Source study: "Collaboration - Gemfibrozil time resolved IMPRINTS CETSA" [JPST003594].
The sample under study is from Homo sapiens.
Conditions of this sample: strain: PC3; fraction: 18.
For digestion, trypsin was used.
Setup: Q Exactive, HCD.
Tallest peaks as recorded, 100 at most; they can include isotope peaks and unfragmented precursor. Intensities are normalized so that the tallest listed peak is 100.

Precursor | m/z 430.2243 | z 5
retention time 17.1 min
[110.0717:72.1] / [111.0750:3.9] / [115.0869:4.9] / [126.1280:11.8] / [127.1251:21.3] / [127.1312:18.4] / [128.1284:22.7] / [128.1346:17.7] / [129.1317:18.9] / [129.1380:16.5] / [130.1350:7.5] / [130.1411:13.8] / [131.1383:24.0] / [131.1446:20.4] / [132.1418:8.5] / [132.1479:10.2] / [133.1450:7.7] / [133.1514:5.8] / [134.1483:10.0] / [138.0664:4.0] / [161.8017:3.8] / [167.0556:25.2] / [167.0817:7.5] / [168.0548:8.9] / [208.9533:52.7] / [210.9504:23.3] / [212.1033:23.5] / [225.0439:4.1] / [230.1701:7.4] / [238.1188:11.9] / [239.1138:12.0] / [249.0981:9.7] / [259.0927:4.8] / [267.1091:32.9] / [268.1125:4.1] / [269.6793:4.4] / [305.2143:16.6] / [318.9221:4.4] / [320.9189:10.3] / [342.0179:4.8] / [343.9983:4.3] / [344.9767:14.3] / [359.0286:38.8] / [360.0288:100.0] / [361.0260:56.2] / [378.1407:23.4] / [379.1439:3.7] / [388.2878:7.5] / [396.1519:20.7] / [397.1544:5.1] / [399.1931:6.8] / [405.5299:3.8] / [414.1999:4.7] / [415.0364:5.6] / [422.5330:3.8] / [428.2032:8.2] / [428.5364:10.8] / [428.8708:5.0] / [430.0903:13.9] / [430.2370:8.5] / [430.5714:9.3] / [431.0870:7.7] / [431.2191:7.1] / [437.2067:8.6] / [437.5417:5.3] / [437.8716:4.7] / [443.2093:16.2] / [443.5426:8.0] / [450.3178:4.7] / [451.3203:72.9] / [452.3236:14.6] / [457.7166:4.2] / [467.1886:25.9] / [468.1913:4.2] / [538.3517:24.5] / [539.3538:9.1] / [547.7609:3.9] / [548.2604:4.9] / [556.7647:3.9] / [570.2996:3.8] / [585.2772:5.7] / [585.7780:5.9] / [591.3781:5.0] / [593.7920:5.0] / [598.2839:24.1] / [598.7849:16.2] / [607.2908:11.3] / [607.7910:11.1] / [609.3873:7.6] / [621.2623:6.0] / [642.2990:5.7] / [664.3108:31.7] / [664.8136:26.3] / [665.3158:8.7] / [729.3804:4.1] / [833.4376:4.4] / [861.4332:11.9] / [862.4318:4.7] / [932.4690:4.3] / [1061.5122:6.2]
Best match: HEEAPGHRPTTNPNASK(+304.21) (confident)
PTMs: a TMTpro tag on K17
Elemental formula: C84[13C]7H144N28[15N]2O30
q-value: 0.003
From protein: Cysteine and glycine-rich protein 1 (CSRP1, P21291)
Protein's organism: Homo sapiens
Residues the ladder does not order: H1-E2, P5-G6, H7-R8, P9-T10, P13-N14
Peak annotations:
* 451.3203 = y1
* 110.0717 = immonium H
* 267.1091 = b2
* 664.3108 = b12++
* 664.8136 = b12++ isotope
* 467.1886 = b4
* 538.3517 = y2
* 598.2839 = b11-H2O++
* 131.1383 = reporter
* 378.1407 = b3-H2O
* 128.1284 = reporter
* 127.1251 = reporter
* 396.1519 = b3
* 131.1446 = reporter
* 129.1317 = reporter
* 127.1312 = reporter
* 128.1346 = reporter
* 305.2143 = tag ion
* 129.1380 = reporter
* 598.7849 = b11-H2O++ isotope
* 443.2093 = b12+++
* 452.3236 = y1 isotope
* 130.1411 = reporter
* 239.1138 = a2
* 126.1280 = reporter
* 607.2908 = b11++
* 607.7910 = b11++ isotope
* 132.1479 = reporter
* 134.1483 = reporter
* 249.0981 = b2-H2O
* 539.3538 = y2 isotope
* 665.3158 = b12++ 2nd isotope
* 132.1418 = reporter
* 443.5426 = b12+++ isotope
* 133.1450 = reporter
* 609.3873 = y3
* 130.1350 = reporter
* 621.2623 = b6
* 133.1514 = reporter
* 397.1544 = b3 isotope
* 591.3781 = y3-H2O
* 548.2604 = b10-H2O++ isotope
* 414.1999 = internal PTTN
* 269.6793 = y2++
* 468.1913 = b4 isotope
* 457.7166 = b8++
* 268.1125 = b2 isotope
* 556.7647 = b10++
* 547.7609 = b10-H2O++
* 111.0750 = immonium H isotope
* 379.1439 = b3-H2O isotope